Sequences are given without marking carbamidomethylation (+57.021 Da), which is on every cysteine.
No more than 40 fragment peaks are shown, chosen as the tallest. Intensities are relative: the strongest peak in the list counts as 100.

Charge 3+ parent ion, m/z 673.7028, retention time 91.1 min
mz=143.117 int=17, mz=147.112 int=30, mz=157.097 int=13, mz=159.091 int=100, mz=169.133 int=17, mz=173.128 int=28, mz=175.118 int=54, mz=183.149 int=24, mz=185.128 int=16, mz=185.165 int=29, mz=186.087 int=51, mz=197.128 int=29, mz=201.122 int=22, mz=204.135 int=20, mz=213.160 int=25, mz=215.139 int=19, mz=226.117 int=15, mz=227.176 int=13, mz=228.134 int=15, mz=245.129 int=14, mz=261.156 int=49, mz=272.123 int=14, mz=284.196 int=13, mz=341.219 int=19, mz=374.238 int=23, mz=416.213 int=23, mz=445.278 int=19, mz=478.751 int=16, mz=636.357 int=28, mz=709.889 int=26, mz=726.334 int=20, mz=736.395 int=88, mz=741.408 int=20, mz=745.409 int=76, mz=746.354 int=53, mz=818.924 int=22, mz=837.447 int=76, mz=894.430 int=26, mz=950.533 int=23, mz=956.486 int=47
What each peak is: y1+ +K (147.112), y2+ +N (261.156), y3+ +L (374.238), y4+ +A (445.278), y7+ +GFS (736.395), y8+ +T (837.447), y9+ +L (950.533), b2+ +VI (213.160), b3+ +Q (341.219), b7+ (746.354), b9+ +PI (956.486), a2+ (185.165)
Best hit: VIQM[Oxidation]SNGPIILTGFSALNK, high
Chemical formula: C90H151N23O27S; Calculated monoisotopic mass: 2018.0870 Da; Precursor mass error: -0.2 ppm; Backbone bonds with an ion: 11 of 18; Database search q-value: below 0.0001; Stretches of unproven order: V1-I2, M4-G7, P8-I9, G13-S15

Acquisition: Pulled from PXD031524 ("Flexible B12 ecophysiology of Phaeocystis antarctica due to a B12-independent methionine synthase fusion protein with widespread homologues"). Taxonomy: Phaeocystis antarctica. Protein digestion was performed with trypsin. Instrument of acquisition: Q Exactive.